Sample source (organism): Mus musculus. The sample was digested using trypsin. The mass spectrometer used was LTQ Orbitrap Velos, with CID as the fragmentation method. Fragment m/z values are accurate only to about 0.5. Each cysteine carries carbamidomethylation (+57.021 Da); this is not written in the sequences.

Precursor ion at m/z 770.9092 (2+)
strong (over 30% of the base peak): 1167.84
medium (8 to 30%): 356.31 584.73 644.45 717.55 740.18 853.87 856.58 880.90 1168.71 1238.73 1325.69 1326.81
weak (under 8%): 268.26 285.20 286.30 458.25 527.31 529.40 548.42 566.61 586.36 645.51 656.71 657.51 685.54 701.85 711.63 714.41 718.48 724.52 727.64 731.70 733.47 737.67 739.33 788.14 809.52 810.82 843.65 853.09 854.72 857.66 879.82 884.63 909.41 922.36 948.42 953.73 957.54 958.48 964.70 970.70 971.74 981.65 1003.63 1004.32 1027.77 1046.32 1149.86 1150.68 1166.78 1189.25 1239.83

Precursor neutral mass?
1539.804 Da; that is (m/z − 1.00728) times 2.

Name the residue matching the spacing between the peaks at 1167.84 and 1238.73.
Subtraction gives 70.89, which matches the residue mass of alanine (A) (71.04).

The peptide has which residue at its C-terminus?
Lysine, written K.

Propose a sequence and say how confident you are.
NTSAPLTVLDATSDK(+8) (0.99)

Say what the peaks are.
458.25: y4+
529.40: y5+
644.45: y6+
856.58: y8+
957.54: y9+
1167.84: y11+
584.73: y11++
1238.73: y12+
1325.69: y13+
685.54: b7+
1149.86: y11-H2O+
1150.68: y11-NH3+
285.20: b3-H2O+
356.31: b4-H2O+
1166.78: b12-H2O+
645.51: y6+ isotope
857.66: y8+ isotope
958.48: y9+ isotope
1168.71: y11+ isotope
1239.83: y12+ isotope
1326.81: y13+ isotope